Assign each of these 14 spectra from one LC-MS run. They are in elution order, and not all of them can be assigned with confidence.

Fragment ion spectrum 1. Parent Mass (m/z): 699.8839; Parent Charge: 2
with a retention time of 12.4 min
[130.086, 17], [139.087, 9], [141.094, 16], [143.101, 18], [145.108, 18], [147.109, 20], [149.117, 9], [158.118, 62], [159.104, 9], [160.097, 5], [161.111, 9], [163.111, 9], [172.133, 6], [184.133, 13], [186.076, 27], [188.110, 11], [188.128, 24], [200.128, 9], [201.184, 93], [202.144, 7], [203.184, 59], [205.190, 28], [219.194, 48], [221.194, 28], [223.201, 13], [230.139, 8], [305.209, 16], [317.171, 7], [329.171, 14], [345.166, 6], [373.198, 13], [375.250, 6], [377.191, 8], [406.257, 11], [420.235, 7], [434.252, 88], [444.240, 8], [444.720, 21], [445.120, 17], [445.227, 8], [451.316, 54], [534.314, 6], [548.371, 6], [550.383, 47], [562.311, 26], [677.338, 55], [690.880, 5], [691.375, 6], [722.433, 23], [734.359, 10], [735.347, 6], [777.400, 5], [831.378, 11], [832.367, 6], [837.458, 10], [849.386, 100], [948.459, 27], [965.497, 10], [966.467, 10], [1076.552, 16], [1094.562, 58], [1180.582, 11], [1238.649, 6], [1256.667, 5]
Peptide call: [+304.2054]-EQN[+0.9840]GDVK[+304.2054]
Confidence: very high
Could also be: n/a
Modifications: an iTRAQ 8-plex tag on the N-terminus, deamidation on N3 and an iTRAQ 8-plex tag on K7 | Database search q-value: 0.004 | Order not fixed by the main ion series: none
Peak annotations: tag ion (305.209); a1 (406.257); b1 (434.252); y1 (451.316); a2 (534.314); y2 (550.383); b2 (562.311); b3 (677.338); precursor-H2O++ (690.880); precursor-NH3++ (691.375); y4 (722.433); b4 (734.359); b5-H2O (831.378); b5-H2O iso1 (832.367); y5 (837.458); b5 (849.386); b6 (948.459)

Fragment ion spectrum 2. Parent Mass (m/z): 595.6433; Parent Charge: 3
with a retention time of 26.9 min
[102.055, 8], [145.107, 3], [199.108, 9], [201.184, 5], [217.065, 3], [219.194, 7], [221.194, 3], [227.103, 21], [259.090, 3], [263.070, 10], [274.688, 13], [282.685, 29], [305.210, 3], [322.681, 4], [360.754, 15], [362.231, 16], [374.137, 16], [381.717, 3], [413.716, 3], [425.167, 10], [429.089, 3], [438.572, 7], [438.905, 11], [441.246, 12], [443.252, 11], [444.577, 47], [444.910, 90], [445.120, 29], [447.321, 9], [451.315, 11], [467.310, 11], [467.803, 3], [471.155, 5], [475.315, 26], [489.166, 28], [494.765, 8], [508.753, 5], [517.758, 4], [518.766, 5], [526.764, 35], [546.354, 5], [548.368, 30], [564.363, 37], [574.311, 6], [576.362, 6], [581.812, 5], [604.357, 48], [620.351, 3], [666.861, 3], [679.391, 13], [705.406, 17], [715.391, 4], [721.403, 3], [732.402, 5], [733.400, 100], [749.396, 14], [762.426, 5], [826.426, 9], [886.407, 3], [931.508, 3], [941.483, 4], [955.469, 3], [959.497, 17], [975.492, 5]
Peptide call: [+304.2054]-GLEEPEM[+15.9949]DP[+15.9949]K[+304.2054]
Confidence: moderate
Could also be: n/a
Peak annotations: immonium E (102.055); EP-CO internal (199.108); EP internal (227.103); EE internal (259.090); M[+15.9949]D internal (263.070); y2++ (282.685); tag ion (305.210); b1 (362.231); PEM[+15.9949] internal (374.137); y4-CH4SO++ (381.717); y4++ (413.716); a2 (447.321); y1 (451.315); b2 (475.315); PEM[+15.9949]D internal (489.166); y6-CH4SO++ (494.765); y6-H2O++ (517.758); y6++ (526.764); y2-H2O (546.354); y2 (564.363); precursor-CH4SO+++ (574.311); a3 (576.362); b3 (604.357); y3 (679.391); a4 (705.406); b4-H2O (715.391); b4 (733.400); y4-CH4SO (762.426); y4 (826.426); a6 (931.508); b6-H2O (941.483); y5 (955.469); b6 (959.497)

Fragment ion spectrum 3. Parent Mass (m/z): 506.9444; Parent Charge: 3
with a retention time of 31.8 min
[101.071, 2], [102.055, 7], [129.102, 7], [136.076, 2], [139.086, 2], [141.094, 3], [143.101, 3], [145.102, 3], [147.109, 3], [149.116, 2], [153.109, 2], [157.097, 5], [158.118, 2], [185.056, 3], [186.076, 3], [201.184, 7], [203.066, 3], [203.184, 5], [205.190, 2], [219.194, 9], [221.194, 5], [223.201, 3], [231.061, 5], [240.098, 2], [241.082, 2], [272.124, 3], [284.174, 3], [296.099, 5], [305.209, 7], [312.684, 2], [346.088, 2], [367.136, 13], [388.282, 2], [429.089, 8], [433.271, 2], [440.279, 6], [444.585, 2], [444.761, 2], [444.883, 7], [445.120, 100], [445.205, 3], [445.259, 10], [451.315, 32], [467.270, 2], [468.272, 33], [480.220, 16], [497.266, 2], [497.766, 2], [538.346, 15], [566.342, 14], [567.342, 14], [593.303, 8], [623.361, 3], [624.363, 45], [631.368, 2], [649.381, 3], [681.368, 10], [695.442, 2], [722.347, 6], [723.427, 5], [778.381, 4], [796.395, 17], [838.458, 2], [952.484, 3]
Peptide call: [+304.2054]-YVGVDDDK[+304.2054]
Confidence: very high
Could also be: n/a
Modifications: an iTRAQ 8-plex tag on the N-terminus and an iTRAQ 8-plex tag on K8 | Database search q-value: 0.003 | Order not fixed by the main ion series: none
Peak annotations: immonium Y (136.076); GVD internal (272.124); tag ion (305.209); DDD internal (346.088); a1 (440.279); y1 (451.315); b1 (468.272); y2 (566.342); b2 (567.342); b3 (624.363); y3 (681.368); a4 (695.442); b4 (723.427); y4-H2O (778.381); y4 (796.395); b5 (838.458); y6 (952.484)

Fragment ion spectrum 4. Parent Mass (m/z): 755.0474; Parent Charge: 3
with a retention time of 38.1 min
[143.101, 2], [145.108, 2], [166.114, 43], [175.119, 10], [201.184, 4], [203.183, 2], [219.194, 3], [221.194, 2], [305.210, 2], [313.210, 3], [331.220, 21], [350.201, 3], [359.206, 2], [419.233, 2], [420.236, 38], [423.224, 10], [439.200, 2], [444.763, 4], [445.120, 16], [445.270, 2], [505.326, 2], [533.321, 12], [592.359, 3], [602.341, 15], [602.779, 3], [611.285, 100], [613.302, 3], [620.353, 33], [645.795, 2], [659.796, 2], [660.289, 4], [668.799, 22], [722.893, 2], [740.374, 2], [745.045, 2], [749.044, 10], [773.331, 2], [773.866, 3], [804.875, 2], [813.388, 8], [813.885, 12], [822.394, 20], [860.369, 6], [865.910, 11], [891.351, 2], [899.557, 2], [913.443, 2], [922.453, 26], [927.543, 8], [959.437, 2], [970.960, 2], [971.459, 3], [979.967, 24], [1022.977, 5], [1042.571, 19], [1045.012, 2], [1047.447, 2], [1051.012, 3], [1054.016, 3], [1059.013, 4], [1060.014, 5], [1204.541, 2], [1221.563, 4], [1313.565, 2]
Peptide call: [+304.2054]-DLSPPLN[+0.9840]GSTVSC[+57.0215]SPDRR
Confidence: very high
Could also be: n/a
Modifications: an iTRAQ 8-plex tag on the N-terminus, deamidation on N7 and carbamidomethylation on C13 | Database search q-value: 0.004 | Order not fixed by the main ion series: P5-L6, G8-V11, S12-D16
Peak annotations: y2++ (166.114); y1 (175.119); tag ion (305.210); y2-H2O (313.210); y2 (331.220); b1 (420.236); PPLN[+0.9840] internal (423.224); y7++ (439.200); a2 (505.326); b2 (533.321); a3 (592.359); b3-H2O (602.341); y11++ (611.285); y5-NH3 (613.302); b3 (620.353); y12-H2O++ (659.796); y12-NH3++ (660.289); y12++ (668.799); precursor-H2O+++ (749.044); y6-NH3 (773.331); y14++ (773.866); y15-H2O++ (813.388); y15-NH3++ (813.885); y15++ (822.394); y7-NH3 (860.369); y16++ (865.910); a6 (899.557); y17-H2O++ (913.443); y17++ (922.453); b6 (927.543); y8-NH3 (959.437); b7 (1042.571); b17++ (1045.012); y11-NH3 (1204.541); y11 (1221.563)

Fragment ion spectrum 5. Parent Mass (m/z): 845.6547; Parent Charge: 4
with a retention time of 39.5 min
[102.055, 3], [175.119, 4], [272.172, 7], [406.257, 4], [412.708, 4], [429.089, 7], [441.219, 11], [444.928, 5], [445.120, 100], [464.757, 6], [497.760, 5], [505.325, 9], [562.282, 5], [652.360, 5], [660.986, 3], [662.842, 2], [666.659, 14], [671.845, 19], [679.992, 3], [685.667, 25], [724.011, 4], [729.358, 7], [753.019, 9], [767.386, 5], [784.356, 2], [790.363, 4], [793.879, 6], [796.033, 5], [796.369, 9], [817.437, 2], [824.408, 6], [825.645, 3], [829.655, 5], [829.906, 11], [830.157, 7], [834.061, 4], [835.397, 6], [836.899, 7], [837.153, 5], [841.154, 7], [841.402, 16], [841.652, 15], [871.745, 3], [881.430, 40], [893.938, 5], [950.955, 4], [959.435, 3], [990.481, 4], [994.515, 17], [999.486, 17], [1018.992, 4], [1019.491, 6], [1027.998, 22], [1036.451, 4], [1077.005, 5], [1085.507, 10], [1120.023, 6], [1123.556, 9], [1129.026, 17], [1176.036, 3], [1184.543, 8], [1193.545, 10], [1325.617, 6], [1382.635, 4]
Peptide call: [+304.2054]-TVM[+15.9949]DGGLESDGPNVTEN[+0.9840]GLEDESRPQRR
Confidence: very high
Could also be: n/a
Modifications: an iTRAQ 8-plex tag on the N-terminus, oxidation on M3 and deamidation on N17 | Order not fixed by the main ion series: V14-T15, G18-D21, E22-R27
Peak annotations: immonium E (102.055); y1 (175.119); b1 (406.257); y7++ (464.757); b2 (505.325); b3 (652.360); y11-H2O++ (662.842); y17+++ (666.659); y11++ (671.845); y18+++ (685.667); y19+++ (724.011); y12++ (729.358); y20+++ (753.019); b4 (767.386); y13++ (793.879); y21+++ (796.033); y21+++ iso1 (796.369); b6-CH4SO (817.437); b5 (824.408); precursor-CH4SO++++ (829.655); precursor-CH4SO++++ iso1 (829.906); precursor-CH4SO++++ iso2 (830.157); y14-H2O++ (835.397); precursor-H2O++++ (841.154); precursor-NH3++++ (841.402); precursor-NH3++++ iso1 (841.652); y24+++ (871.745); b6 (881.430); y15++ (893.938); y16++ (950.955); y17-H2O++ (990.481); b7 (994.515); y17++ (999.486); y18-H2O++ (1018.992); y18-NH3++ (1019.491); y18++ (1027.998); y19-NH3++ (1077.005); y19++ (1085.507); y20-H2O++ (1120.023); b8 (1123.556); y20++ (1129.026); y21-H2O++ (1184.543); y21++ (1193.545); b10 (1325.617); b11 (1382.635)

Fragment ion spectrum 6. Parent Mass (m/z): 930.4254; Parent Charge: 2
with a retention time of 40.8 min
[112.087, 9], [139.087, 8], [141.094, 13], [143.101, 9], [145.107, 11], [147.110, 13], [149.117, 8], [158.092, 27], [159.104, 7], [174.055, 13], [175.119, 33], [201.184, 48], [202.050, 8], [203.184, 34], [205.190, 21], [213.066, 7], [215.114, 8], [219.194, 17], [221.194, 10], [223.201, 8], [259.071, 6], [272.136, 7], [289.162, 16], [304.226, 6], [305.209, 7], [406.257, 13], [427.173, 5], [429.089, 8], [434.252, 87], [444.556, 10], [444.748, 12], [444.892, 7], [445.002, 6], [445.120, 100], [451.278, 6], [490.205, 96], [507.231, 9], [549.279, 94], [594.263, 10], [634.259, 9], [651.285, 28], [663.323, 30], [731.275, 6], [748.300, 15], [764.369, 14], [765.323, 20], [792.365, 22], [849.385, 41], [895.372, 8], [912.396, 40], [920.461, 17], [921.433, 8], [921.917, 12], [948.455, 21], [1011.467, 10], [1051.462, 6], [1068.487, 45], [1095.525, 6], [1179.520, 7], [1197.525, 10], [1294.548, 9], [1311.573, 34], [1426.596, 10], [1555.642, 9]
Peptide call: [+304.2054]-EDNEGVFNGSW[+31.9898]GGR
Confidence: high
Could also be: n/a
Modifications: an iTRAQ 8-plex tag on the N-terminus and dioxidation on W11 | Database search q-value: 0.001 | Order not fixed by the main ion series: none
Peak annotations: immonium R-NH3 (112.087); y1-NH3 (158.092); y1 (175.119); y2-NH3 (215.114); y3-NH3 (272.136); y3 (289.162); tag ion (305.209); a1 (406.257); b1 (434.252); y4-NH3 (490.205); y4 (507.231); b2 (549.279); y5 (594.263); y6-NH3 (634.259); y6 (651.285); b3 (663.323); y7-NH3 (748.300); a4 (764.369); y7 (765.323); b4 (792.365); b5 (849.385); y8-NH3 (895.372); y8 (912.396); a6 (920.461); precursor-H2O++ (921.433); precursor-NH3++ (921.917); b6 (948.455); y9 (1011.467); y10-NH3 (1051.462); y10 (1068.487); b7 (1095.525); y11-H2O (1179.520); y11 (1197.525); y12-NH3 (1294.548); y12 (1311.573); y13 (1426.596)

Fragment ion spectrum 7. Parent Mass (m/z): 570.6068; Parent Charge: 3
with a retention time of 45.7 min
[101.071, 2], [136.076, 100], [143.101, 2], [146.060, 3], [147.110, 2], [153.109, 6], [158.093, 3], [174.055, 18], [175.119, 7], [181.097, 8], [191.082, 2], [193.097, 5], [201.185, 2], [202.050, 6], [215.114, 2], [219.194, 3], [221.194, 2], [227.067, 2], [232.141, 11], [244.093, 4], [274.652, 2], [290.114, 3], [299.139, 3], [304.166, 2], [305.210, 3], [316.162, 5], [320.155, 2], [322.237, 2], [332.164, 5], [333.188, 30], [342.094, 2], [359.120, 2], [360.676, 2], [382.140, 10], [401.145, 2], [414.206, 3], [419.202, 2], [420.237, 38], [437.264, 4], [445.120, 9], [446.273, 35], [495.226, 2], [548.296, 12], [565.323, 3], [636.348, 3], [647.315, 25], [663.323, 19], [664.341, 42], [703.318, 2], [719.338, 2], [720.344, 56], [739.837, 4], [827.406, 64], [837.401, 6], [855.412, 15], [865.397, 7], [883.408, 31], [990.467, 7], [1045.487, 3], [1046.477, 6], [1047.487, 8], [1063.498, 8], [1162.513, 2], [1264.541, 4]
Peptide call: [+304.2054]-DQDGYYW[+31.9898]ITGR
Confidence: high
Could also be: n/a
Modifications: an iTRAQ 8-plex tag on the N-terminus and dioxidation on W7 | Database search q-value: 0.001 | Order not fixed by the main ion series: none
Peak annotations: immonium Q (101.071); immonium Y (136.076); y1-NH3 (158.093); y1 (175.119); y2-NH3 (215.114); y2 (232.141); QD internal (244.093); W[+31.9898]I-CO internal (304.166); tag ion (305.210); y3-NH3 (316.162); W[+31.9898]I internal (332.164); y3 (333.188); YW[+31.9898] internal (382.140); y6++ (414.206); b1 (420.237); y4 (446.273); YW[+31.9898]I internal (495.226); b2 (548.296); y5-NH3 (647.315); b3 (663.323); y5 (664.341); b4-NH3 (703.318); b4 (720.344); y6 (827.406); precursor++ (855.412); b5-H2O (865.397); b5 (883.408); y7 (990.467); b6 (1046.477); y8 (1047.487); y9 (1162.513); b7 (1264.541)

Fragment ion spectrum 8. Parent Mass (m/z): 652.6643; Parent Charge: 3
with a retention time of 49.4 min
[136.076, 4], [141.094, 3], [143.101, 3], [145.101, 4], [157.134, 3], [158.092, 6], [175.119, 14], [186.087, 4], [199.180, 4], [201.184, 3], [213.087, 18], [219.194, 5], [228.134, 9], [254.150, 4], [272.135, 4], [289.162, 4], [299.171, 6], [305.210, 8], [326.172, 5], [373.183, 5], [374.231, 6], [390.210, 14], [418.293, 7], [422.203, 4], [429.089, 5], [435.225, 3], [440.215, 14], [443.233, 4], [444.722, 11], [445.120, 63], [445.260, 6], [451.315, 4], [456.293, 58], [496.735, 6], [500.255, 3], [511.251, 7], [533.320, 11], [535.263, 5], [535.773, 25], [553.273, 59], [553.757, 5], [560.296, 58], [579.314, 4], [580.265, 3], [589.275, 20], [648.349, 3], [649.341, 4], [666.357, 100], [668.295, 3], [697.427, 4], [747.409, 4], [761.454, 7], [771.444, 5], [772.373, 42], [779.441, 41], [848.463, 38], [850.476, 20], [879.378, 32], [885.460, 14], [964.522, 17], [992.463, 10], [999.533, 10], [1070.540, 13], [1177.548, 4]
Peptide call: [+304.2054]-C[+57.0215]ADP[+15.9949]DLNAILYTNR
Confidence: moderate
Could also be: n/a
Peak annotations: immonium Y (136.076); y1-NH3 (158.092); y1 (175.119); y2-NH3 (272.135); y2 (289.162); LNA internal (299.171); tag ion (305.210); y3-NH3 (373.183); y3 (390.210); y4-H2O (535.263); y4 (553.273); y5-H2O (648.349); y5 (666.357); y6 (779.441); y7 (850.476); b5 (879.378); y8 (964.522); b6 (992.463); b8 (1177.548)

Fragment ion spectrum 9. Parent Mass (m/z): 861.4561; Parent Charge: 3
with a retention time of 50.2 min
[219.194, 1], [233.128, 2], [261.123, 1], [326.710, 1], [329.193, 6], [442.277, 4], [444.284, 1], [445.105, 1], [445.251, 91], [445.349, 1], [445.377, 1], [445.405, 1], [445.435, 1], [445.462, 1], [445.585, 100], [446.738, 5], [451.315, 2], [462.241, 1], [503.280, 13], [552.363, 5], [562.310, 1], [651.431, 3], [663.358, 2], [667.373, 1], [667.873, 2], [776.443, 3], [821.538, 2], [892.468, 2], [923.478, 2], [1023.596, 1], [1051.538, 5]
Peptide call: [+304.2054]-DAATIM[+15.9949]QPYFTSN[+0.9840]GLVTK[+304.2054]
Confidence: high
Could also be: n/a
Modifications: an iTRAQ 8-plex tag on the N-terminus, oxidation on M6, deamidation on N13 and an iTRAQ 8-plex tag on K18 | Order not fixed by the main ion series: D1-A3, P8-T11, S12-N13, G14-L15
Peak annotations: y1 (451.315); y2 (552.363); b3 (562.310); y3 (651.431); b4 (663.358); b5 (776.443); y5 (821.538); b6 (923.478); y7 (1023.596); b7 (1051.538)

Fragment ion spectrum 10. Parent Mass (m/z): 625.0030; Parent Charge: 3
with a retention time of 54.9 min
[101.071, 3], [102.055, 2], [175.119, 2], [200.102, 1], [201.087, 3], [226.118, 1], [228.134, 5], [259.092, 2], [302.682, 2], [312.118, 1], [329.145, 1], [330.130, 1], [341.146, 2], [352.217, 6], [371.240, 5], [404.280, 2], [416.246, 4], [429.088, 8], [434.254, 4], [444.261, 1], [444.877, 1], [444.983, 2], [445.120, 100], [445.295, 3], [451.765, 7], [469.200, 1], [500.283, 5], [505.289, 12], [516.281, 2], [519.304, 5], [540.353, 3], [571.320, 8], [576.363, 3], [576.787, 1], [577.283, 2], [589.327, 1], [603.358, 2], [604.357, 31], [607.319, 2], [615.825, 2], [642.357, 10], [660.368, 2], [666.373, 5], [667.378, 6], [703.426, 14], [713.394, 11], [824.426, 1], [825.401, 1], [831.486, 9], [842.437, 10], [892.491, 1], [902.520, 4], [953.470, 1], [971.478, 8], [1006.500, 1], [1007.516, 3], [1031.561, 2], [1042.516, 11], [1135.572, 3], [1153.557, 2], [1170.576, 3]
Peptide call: [+304.2054]-EAVVQAEEAAAEIT[-18.0106]R
Confidence: high
Could also be: n/a
Modifications: an iTRAQ 8-plex tag on the N-terminus and dehydration on T14 | Order not fixed by the main ion series: I13-T14
Peak annotations: immonium Q (101.071); immonium E (102.055); y1 (175.119); QA internal (200.102); AE internal (201.087); VQ internal (228.134); EE internal (259.092); AEE-H2O internal (312.118); QAE internal (329.145); AEE internal (330.130); y3 (371.240); b1 (434.254); y4 (500.283); b2 (505.289); y5 (571.320); a3 (576.363); y11-H2O++ (576.787); y11-NH3++ (577.283); b3 (604.357); y6 (642.357); b4 (703.426); y7 (713.394); y8-H2O (824.426); b5 (831.486); y8 (842.437); b6 (902.520); y9-H2O (953.470); y9 (971.478); b7 (1031.561); y10 (1042.516); y11-NH3 (1153.557); y11 (1170.576)

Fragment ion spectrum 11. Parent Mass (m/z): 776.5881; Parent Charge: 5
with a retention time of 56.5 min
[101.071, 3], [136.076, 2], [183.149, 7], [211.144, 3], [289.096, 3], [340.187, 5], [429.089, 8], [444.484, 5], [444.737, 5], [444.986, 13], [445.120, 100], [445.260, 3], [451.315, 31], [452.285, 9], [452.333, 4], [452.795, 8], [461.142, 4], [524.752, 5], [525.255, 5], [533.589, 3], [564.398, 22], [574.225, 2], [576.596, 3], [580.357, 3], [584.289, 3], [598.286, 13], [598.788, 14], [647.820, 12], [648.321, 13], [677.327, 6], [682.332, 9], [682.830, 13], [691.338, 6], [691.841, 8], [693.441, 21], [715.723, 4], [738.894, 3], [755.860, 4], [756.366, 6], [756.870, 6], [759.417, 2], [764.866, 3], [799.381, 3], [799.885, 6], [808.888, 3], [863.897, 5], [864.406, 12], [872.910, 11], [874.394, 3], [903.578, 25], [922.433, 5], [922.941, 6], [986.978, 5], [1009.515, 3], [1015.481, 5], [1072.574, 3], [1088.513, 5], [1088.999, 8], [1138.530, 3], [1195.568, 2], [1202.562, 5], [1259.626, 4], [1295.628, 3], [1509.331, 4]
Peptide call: [+304.2054]-HGFETGDFVSFSEVQ[+0.9840]GM[+15.9949]VQLNGC[+57.0215]QPIEIK[+304.2054]
Confidence: moderate
Could also be: [+304.2054]-HGFETGDFVSFSEVQGM[+15.9949]VQLN[+0.9840]GC[+57.0215]QPIEIK[+304.2054] - very low
Peak annotations (top candidate): immonium Q (101.071); PI-CO internal (183.149); PI internal (211.144); C[+57.0215]Q internal (289.096); PIE internal (340.187); y1 (451.315); y5++ (452.285); b7++ (524.752); b7++ iso1 (525.255); y2 (564.398); b8++ (598.286); b8++ iso1 (598.788); b9++ (647.820); b9++ iso1 (648.321); b10-H2O++ (682.332); b10-H2O++ iso1 (682.830); b10++ (691.338); b10++ iso1 (691.841); y3 (693.441); b11-H2O++ (755.860); b11-H2O++ iso1 (756.366); b11-H2O++ iso2 (756.870); b11++ (764.866); b12-H2O++ (799.381); b13-H2O++ (863.897); b13++ (872.910); y5 (903.578); b14++ (922.433); b14++ iso1 (922.941); b15++ (986.978); y15-H2O++ (1009.515); b16++ (1015.481); b17++ (1088.999); b18++ (1138.530); b8 (1195.568); b19++ (1202.562)

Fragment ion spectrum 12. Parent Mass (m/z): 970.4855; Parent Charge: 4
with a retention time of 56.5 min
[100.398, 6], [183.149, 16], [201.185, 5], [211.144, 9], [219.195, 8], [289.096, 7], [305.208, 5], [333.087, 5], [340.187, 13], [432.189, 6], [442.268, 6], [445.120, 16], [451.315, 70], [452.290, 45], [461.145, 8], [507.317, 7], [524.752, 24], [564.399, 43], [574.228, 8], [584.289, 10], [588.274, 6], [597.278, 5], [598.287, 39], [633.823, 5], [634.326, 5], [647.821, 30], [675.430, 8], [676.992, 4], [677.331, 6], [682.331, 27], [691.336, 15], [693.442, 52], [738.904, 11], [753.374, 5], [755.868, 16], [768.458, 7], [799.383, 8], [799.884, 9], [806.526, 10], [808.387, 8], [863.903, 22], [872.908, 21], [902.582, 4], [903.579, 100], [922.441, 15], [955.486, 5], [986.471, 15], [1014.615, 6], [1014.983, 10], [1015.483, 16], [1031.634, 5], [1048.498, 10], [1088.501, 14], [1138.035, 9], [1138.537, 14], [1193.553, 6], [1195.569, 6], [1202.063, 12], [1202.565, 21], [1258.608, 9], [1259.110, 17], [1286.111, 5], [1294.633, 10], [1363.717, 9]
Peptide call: [+304.2054]-HGFETGDFVSFSEVQGM[+15.9949]VQLN[+0.9840]GC[+57.0215]QPIEIK[+304.2054]
Confidence: very high
Could also be: n/a
Modifications: an iTRAQ 8-plex tag on the N-terminus, oxidation on M17, deamidation on N21, carbamidomethylation on C23 and an iTRAQ 8-plex tag on K29 | Order not fixed by the main ion series: G2-D7, F11-S12, N21-C23
Peak annotations: PI-CO internal (183.149); PI internal (211.144); C[+57.0215]Q internal (289.096); tag ion (305.208); N[+0.9840]GC[+57.0215] internal (333.087); PIE internal (340.187); VQGM[+15.9949] internal (432.189); b1 (442.268); y1 (451.315); y5++ (452.290); N[+0.9840]GC[+57.0215]Q internal (461.145); y6-H2O++ (507.317); b7++ (524.752); y2 (564.399); b8++ (598.287); b9++ (647.821); y3-H2O (675.430); b10-H2O++ (682.331); b10++ (691.336); y3 (693.442); y10++ (738.904); b11-H2O++ (755.868); b12-H2O++ (799.383); b12-H2O++ iso1 (799.884); y4 (806.526); b12++ (808.387); b13-H2O++ (863.903); b13++ (872.908); y5 (903.579); b14++ (922.441); b15++ (986.471); y6-NH3 (1014.615); b16++ (1014.983); b16++ iso1 (1015.483); y6 (1031.634); b7 (1048.498); b17++ (1088.501); b18++ (1138.035); b18++ iso1 (1138.537); b19-NH3++ (1193.553); b8 (1195.569); b19++ (1202.063); b19++ iso1 (1202.565); b20++ (1258.608); b20++ iso1 (1259.110); b9 (1294.633); y9 (1363.717)

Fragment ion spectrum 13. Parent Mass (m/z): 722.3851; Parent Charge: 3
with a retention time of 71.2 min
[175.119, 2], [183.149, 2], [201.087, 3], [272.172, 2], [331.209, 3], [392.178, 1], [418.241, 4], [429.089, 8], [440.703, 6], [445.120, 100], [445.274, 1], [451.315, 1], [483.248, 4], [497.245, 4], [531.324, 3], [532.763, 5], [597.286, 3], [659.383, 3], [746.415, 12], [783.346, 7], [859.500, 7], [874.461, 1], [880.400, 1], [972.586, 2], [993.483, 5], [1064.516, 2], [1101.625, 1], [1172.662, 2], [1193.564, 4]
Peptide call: [+304.2054]-EAM[+31.9898]DPIAELLSQLSGVR
Confidence: high
Could also be: n/a
Modifications: an iTRAQ 8-plex tag on the N-terminus and dioxidation on M3 | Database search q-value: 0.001 | Order not fixed by the main ion series: E1-D4, G15-V16
Peak annotations: y1 (175.119); y3 (331.209); y4 (418.241); y5 (531.324); y6 (659.383); y7 (746.415); b4 (783.346); y8 (859.500); b5 (880.400); y9 (972.586); b6 (993.483); b7 (1064.516); y10 (1101.625); y11 (1172.662); b8 (1193.564)

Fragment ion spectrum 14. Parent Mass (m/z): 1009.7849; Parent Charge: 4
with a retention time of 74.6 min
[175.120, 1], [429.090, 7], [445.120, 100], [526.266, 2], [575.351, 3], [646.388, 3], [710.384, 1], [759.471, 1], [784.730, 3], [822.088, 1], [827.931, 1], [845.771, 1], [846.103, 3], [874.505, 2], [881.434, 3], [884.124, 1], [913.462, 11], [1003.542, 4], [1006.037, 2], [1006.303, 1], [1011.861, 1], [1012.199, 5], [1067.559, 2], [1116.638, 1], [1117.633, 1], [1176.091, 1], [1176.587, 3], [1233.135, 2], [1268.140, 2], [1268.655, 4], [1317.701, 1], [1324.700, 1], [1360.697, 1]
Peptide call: [+304.2054]-GADM[+15.9949]SVPDEK[+304.2054]GNPPLW[+31.9898]LALASNLEDIASTLVR
Confidence: very low
Could also be: n/a
Peak annotations: y1 (175.120); PPLW[+31.9898] internal (526.266); y5 (575.351); y6 (646.388); PPLW[+31.9898]LA internal (710.384); y7 (759.471); b10++ (827.931); y8 (874.505); b6 (881.434); b12++ (913.462); y9 (1003.542); b16++ (1176.091); b16++ iso1 (1176.587); y12 (1317.701); b19++ (1324.700)

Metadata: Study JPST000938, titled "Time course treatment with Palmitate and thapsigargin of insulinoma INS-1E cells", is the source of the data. The sample originates from Rattus rattus. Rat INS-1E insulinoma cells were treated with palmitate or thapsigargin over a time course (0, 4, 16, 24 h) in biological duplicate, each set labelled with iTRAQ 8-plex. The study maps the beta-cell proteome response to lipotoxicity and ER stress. Proteins were cut into peptides with trypsin. Acquisition details: instrument LTQ Orbitrap Velos, fragmentation HCD.